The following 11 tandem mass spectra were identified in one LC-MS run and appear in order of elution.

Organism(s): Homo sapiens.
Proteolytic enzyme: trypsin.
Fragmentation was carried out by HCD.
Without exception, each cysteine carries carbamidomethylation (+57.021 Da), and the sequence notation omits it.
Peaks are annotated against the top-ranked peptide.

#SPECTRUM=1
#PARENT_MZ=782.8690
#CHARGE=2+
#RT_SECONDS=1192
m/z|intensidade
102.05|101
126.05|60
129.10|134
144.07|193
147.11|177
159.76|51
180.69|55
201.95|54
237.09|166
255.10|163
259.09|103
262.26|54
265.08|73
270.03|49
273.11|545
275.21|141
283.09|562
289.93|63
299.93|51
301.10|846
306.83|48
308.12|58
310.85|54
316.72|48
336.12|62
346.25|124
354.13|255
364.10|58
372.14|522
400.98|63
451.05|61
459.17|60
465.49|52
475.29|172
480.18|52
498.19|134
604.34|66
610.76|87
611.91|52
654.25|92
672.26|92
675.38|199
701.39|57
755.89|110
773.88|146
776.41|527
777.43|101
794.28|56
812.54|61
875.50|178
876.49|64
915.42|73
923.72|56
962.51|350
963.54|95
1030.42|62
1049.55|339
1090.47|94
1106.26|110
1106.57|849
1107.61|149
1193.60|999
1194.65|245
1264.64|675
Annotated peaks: 1193.60 = y12, 1106.57 = y11, 301.10 = b2, 1264.64 = y13, 283.09 = b2-H2O, 273.11 = a2, 776.41 = y7, 372.14 = b3, 962.51 = y9, 1049.55 = y10, 354.13 = b3-H2O, 675.38 = y6, 144.07 = a1, 147.11 = y1, 475.29 = y4, 275.21 = y2, 129.10 = y1-H2O, 498.19 = b5-H2O, 346.25 = y3, 259.09 = int(EE), 102.05 = imm E, 1090.47 = b11, 672.26 = b7-H2O, 604.34 = y5, 459.17 = b4
Potential peptides:
- [+42.0106]-EEASGSSVTAEEAKK (99%)
Theoretical neutral mass: 1563.7264 Da
From protein: X-ray repair cross-complementing protein 5 (XRCC5, P13010)

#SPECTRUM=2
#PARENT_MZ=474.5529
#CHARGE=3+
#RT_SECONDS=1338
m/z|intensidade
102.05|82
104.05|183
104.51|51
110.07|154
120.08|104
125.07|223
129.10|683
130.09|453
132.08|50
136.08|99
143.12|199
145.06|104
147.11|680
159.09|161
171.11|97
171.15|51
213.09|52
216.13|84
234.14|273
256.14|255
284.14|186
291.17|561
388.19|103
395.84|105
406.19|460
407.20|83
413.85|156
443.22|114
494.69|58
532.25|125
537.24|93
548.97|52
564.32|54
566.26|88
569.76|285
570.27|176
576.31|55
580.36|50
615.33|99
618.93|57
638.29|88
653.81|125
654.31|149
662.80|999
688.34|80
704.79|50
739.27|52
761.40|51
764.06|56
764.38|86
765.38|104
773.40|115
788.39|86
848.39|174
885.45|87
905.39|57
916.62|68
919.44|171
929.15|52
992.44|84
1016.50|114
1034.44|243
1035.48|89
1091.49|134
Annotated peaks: 662.80 = y11 2+, 129.10 = y1-H2O, 147.11 = y1, 291.17 = y3, 406.19 = y4, 130.09 = y1-NH3, 569.76 = y10 2+, 234.14 = y2, 256.14 = a2, 284.14 = b2, 104.05 = imm M, 159.09 = imm W, 145.06 = int(GS), 388.19 = y4-H2O, 992.44 = y9-NH3, 216.13 = y2-H2O, 102.05 = imm E
Potential peptides:
- PWERTNTMN[+0.9840]GSK (99%)
Theoretical neutral mass: 1420.6405 Da
From protein: Protein enabled homolog (ENAH, Q8N8S7)

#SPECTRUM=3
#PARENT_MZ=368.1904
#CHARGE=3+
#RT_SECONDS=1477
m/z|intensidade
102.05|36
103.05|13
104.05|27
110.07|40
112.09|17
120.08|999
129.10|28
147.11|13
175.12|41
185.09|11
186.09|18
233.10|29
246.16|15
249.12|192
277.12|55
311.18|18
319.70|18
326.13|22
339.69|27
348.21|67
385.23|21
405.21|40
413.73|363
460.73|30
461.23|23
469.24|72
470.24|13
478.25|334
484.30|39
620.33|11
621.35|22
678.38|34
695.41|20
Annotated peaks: 120.08 = imm F, 413.73 = y7 2+, 478.25 = y8 2+, 249.12 = a2, 469.24 = y8-H2O 2+, 348.21 = y6 2+, 277.12 = b2, 175.12 = y1, 405.21 = y7-NH3 2+, 110.07 = imm H, 484.30 = y4-NH3, 102.05 = imm E, 678.38 = y6-NH3, 339.69 = y6-NH3 2+, 104.05 = imm M, 326.13 = int(MGH), 385.23 = y3-NH3, 311.18 = y5-NH3 2+, 319.70 = y5 2+, 112.09 = imm R-NH3, 246.16 = y2
Potential peptides:
- FEMGHVRAR (99%)
Theoretical neutral mass: 1101.5502 Da
From protein: Procollagen-lysine,2-oxoglutarate 5-dioxygenase 1 (PLOD1, Q02809)

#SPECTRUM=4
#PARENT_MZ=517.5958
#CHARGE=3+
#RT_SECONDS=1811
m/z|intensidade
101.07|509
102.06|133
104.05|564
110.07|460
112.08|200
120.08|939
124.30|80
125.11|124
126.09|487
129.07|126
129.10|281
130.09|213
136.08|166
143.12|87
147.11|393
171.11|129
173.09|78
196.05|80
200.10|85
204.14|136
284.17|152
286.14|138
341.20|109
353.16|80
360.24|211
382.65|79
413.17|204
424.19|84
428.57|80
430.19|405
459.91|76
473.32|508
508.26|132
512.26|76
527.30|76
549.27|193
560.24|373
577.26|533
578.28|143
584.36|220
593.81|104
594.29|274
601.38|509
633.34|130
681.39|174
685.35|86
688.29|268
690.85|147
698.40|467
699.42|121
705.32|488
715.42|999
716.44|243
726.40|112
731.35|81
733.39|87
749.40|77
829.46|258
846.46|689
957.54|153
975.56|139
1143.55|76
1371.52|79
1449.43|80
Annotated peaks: 715.42 = y6, 120.08 = imm F, 846.46 = y7, 104.05 = imm M, 577.26 = b5, 601.38 = y5, 101.07 = imm Q, 473.32 = y4, 705.32 = b6, 698.40 = y6-NH3, 430.19 = b4, 147.11 = y1, 560.24 = b5-NH3, 129.10 = y1-H2O, 688.29 = b6-NH3, 130.09 = y1-NH3, 360.24 = y3, 413.17 = b4-NH3, 286.14 = b2, 204.14 = y2, 171.11 = b1, 143.12 = a1, 353.16 = b6 2+
Potential peptides:
- [+42.0106]-KDSGFQMNQLRGK (99%)
Theoretical neutral mass: 1549.7671 Da
From protein: Serotransferrin (TF, P02787)

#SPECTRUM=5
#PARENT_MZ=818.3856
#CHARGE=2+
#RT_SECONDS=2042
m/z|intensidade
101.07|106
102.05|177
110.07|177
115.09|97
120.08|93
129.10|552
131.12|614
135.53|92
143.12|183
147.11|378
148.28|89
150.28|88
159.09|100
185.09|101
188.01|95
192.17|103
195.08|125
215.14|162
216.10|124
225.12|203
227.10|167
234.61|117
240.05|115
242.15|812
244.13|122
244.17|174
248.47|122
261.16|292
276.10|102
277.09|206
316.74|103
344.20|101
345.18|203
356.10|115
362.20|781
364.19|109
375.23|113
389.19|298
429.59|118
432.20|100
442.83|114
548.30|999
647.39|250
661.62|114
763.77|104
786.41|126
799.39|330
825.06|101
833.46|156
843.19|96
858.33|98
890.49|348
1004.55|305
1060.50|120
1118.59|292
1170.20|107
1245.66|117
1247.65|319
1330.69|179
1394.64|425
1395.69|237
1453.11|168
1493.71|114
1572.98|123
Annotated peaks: 548.30 = y5, 242.15 = b2, 362.20 = y3, 129.10 = y1-H2O, 1394.64 = y12, 147.11 = y1, 389.19 = b3, 261.16 = y2, 225.12 = b2-NH3, 345.18 = y3-NH3, 102.05 = imm E, 833.46 = y7, 244.13 = y2-NH3, 101.07 = imm Q, 344.20 = y3-H2O, 159.09 = imm W
Potential peptides:
- LQM[+15.9949]ENNGWVSVTNK (90%)
Theoretical neutral mass: 1634.7723 Da
From protein: Alpha-catulin (CTNNAL1, Q9UBT7)

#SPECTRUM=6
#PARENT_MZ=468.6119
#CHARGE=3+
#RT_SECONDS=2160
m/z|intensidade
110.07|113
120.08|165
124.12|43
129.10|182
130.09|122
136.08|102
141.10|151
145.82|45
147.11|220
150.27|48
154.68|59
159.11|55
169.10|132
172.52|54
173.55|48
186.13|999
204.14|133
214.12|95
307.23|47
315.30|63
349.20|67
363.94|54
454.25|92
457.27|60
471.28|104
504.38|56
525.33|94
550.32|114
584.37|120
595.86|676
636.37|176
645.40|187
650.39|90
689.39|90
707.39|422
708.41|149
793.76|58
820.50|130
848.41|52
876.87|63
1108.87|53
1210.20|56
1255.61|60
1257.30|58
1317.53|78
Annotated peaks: 186.13 = a2, 595.86 = y10 2+, 707.39 = y6, 147.11 = y1, 645.40 = y11 2+, 129.10 = y1-H2O, 120.08 = imm F, 204.14 = y2, 130.09 = y1-NH3, 584.37 = b5, 471.28 = b4, 214.12 = b2, 454.25 = b4-NH3
Potential peptides:
- NVTRILAFREGK (90%)
Theoretical neutral mass: 1402.8045 Da
From protein: Rab proteins geranylgeranyltransferase component A 2 (CHML, P26374)

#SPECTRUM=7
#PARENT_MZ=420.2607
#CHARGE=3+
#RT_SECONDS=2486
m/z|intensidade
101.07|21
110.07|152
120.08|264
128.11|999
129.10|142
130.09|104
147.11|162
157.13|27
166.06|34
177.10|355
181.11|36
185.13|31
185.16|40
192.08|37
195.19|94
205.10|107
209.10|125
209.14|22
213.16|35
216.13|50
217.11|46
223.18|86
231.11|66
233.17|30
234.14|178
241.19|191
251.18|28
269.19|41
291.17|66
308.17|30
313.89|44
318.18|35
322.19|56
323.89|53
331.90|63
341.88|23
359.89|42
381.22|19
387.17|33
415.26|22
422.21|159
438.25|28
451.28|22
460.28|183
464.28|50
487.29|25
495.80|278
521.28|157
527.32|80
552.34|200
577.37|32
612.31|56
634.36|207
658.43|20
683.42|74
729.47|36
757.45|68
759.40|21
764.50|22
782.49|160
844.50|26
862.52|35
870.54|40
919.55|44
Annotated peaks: 128.11 = a1, 495.80 = y9 2+, 552.34 = y10 2+, 241.19 = a2, 460.28 = y8 2+, 234.14 = y2, 147.11 = y1, 782.49 = y7, 110.07 = imm H, 129.10 = y1-H2O, 209.10 = int(AH), 130.09 = y1-NH3, 527.32 = y5, 683.42 = y6, 322.19 = int(LAH), 464.28 = int(AHVR), 216.13 = y2-H2O, 919.55 = y8, 269.19 = b2, 181.11 = int(AH-CO), 185.13 = int(LA), 308.17 = int(AHV), 251.18 = b2-H2O, 157.13 = int(LA-CO), 451.28 = y8-H2O 2+
Potential peptides:
- [+42.0106]-LLAHVRPPVSK (99%)
Theoretical neutral mass: 1257.7557 Da
From protein: ATP-dependent 6-phosphofructokinase, muscle type (PFKM, P08237)

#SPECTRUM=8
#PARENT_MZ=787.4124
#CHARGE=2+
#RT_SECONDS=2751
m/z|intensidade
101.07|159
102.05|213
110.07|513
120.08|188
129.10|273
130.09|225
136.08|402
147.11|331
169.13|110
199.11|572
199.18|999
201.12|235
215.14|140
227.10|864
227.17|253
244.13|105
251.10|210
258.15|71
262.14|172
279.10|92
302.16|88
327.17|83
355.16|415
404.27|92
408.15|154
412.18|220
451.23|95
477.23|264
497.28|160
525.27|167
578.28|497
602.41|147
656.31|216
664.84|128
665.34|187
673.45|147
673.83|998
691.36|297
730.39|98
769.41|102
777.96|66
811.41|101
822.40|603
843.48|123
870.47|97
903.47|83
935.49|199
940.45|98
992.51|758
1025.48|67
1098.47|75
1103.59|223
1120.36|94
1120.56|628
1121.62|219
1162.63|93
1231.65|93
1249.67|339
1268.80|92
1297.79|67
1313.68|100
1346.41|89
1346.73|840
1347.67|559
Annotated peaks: 199.18 = a2, 673.83 = y13 2+, 992.51 = y10, 1120.56 = y11, 822.40 = y8, 578.28 = y6, 355.16 = int(PEQ), 147.11 = y1, 691.36 = y7, 129.10 = y1-H2O, 477.23 = y5, 227.17 = b2, 130.09 = y1-NH3, 412.18 = int(PEQG), 656.31 = int(PEQGLM), 102.05 = imm E, 935.49 = y9, 262.14 = y2, 101.07 = imm Q, 244.13 = y2-H2O, 730.39 = y14 2+
Potential peptides:
- ILPEQGLMLTGSADK with an M+1 precursor (90%)
Theoretical neutral mass: 1571.8229 Da
From protein: Phospholipase A-2-activating protein (PLAA, Q9Y263)

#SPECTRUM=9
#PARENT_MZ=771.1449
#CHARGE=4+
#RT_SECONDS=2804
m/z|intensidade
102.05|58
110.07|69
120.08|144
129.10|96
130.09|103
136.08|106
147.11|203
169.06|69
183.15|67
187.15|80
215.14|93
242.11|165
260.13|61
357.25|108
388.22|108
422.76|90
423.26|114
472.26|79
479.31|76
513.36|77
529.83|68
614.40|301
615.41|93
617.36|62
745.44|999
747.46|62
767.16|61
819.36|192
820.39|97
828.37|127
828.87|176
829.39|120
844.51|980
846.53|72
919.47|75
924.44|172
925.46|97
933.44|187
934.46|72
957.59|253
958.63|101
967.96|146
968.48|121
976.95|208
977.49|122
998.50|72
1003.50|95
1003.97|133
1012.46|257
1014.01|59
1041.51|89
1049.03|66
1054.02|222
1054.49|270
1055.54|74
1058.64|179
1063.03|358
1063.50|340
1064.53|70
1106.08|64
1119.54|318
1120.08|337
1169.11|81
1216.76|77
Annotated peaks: 745.44 = y6, 844.51 = y7, 1119.54 = b20 2+, 614.40 = y5, 1054.49 = b19-NH3 2+, 1012.46 = b18 2+, 957.59 = y8, 976.95 = b17 2+, 147.11 = y1, 819.36 = b14-H2O 2+, 933.44 = b16 2+, 1058.64 = y9, 828.87 = b14 2+ isotope, 924.44 = b16-H2O 2+, 242.11 = int(SAT-H2O), 967.96 = b17-H2O 2+, 120.08 = imm F, 1003.97 = b18-NH3 2+, 828.37 = b14 2+, 357.25 = y3, 136.08 = imm Y, 130.09 = y1-NH3, 129.10 = y1-H2O, 215.14 = int(TL), 422.76 = y7 2+, 187.15 = int(TL-CO), 513.36 = y4, 479.31 = y8 2+, 169.06 = b2-H2O, 260.13 = int(SAT), 102.05 = a1
Potential peptides:
- [+42.0106]-SGNEGREFYMRQTGPISATLVMTRPIK (90%)
Theoretical neutral mass: 3080.5536 Da
From protein: Fibulin-5 (FBLN5, Q9UBX5)

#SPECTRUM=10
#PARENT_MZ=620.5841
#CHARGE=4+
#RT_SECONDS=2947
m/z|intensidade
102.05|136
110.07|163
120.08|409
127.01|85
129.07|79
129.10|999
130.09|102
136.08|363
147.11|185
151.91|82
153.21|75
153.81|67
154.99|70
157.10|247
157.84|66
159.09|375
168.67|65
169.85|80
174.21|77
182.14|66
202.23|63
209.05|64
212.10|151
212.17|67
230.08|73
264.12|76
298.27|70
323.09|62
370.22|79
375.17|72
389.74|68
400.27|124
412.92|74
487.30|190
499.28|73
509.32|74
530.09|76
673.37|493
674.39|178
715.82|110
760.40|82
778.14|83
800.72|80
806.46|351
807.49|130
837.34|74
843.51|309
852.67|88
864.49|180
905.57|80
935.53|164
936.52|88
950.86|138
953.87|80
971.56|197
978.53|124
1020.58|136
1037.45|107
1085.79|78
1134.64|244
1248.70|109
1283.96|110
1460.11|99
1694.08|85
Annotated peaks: 129.10 = a2, 673.37 = y5, 159.09 = imm W, 136.08 = imm Y, 806.46 = b7, 157.10 = b2, 971.56 = y8, 487.30 = y4, 147.11 = y1, 212.10 = int(NP), 1020.58 = b9, 400.27 = y3, 130.09 = y1-NH3, 499.28 = b4, 230.08 = int(DN), 375.17 = int(PNY)
Potential peptides:
- GVWRPPLVDNPNYQGIWSPRK (90%)
Theoretical neutral mass: 2478.2920 Da
From protein: Calmegin (CLGN, O14967)

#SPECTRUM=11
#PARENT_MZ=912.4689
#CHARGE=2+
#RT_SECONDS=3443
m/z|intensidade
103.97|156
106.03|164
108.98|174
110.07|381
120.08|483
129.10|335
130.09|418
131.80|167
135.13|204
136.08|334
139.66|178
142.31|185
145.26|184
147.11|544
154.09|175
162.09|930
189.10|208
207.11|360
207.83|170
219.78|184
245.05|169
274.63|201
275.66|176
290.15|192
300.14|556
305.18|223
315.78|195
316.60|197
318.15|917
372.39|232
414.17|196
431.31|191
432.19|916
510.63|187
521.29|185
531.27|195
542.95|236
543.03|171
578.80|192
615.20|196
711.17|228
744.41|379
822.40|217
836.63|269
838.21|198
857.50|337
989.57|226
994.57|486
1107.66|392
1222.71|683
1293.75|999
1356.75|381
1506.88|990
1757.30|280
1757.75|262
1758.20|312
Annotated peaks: 162.09 = a1, 318.15 = b2, 432.19 = b3, 300.14 = b2-H2O, 147.11 = y1, 120.08 = imm F, 130.09 = y1-NH3, 110.07 = imm H, 129.10 = y1-H2O, 136.08 = imm Y, 305.18 = y3, 414.17 = b3-H2O, 290.15 = a2
Potential peptides:
- [+42.0106]-FQNVADLHLYLYSAK (90%)
Theoretical neutral mass: 1822.9254 Da
From protein: Glycine--tRNA ligase (GARS1, P41250)